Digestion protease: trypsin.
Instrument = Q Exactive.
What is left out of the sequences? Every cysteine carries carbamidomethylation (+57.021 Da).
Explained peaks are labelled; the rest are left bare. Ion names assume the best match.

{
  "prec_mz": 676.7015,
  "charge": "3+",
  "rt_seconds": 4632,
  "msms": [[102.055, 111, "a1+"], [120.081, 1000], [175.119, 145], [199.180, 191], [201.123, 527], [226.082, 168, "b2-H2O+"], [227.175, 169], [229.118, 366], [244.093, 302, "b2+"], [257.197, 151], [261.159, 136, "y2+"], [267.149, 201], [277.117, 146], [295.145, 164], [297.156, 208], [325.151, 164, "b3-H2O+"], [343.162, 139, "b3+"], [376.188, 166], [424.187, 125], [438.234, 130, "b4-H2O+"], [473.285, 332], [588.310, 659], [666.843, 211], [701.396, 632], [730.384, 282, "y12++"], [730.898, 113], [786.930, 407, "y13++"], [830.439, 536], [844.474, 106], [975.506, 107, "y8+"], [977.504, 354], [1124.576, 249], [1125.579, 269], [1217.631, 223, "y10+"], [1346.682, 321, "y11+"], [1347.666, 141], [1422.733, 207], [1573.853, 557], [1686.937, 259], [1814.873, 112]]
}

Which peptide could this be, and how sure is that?
ENVILIEEIEKLNETNK, 99%

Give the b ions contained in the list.
b2 and b3.